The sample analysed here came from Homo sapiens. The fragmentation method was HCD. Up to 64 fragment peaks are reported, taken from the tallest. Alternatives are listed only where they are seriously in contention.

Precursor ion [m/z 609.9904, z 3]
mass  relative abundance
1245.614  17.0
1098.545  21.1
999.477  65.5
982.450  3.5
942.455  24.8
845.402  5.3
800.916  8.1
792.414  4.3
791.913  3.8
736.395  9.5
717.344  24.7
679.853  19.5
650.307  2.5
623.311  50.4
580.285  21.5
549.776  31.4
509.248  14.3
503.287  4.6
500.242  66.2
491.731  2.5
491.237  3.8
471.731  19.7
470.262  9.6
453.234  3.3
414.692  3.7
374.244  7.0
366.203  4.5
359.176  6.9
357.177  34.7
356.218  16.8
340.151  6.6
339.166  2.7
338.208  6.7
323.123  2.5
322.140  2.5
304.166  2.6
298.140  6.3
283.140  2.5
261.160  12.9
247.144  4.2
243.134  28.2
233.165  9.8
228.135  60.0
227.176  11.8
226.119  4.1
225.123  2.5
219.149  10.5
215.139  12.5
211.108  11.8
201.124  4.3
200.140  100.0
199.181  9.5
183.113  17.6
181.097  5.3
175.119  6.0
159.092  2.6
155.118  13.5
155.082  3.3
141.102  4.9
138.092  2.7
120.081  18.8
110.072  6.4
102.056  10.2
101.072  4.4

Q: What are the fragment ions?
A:
a2	200.140
y9(2+)	500.242
y9	999.477
b2	228.135
y11(2+)	623.311
b3	357.177
y10(2+)	549.776
int. LE	243.134
y8	942.455
y6	717.344
y5	580.285
y10	1098.545
y8(2+)	471.731
y12(2+)	679.853
imm. F	120.081
y11	1245.614
int. LEL	356.218
y4	509.248
int. IF	261.160
int. LE-CO	215.139
b2-NH3	211.108
int. LI	227.176
int. FV-CO	219.149
imm. E	102.056
int. IF-CO	233.165
b4	470.262
y13(2+)	736.395
int. LI-CO	199.181
y14(2+)	800.916
int. LIF	374.244
y6(2+)	359.176
int. LEL-H2O	338.208
b3-NH3	340.151
imm. H	110.072
y1	175.119
y7	845.402
int. ELIF	503.287
imm. Q	101.072
y14-H2O(2+) 13C	792.414
int. FV	247.144
int. PQ	226.119
y4-H2O	491.237
y14-H2O(2+)	791.913
y7-NH3(2+)	414.692
y9-NH3	982.450
b4-NH3	453.234
int. GP	155.082
b3-H2O	339.166
int. FVG	304.166
int. LE-H2O	225.123
int. GPQ	283.140
y9-NH3(2+)	491.731

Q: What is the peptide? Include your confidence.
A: NLELIFVGPQHAGNYR
Estimated confidence: 99%

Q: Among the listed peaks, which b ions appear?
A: b2, b3 and b4.

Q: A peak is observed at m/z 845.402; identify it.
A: The ion y7 accounts for m/z 845.402: the last 7 residues (QHAGNYR), charge 1+.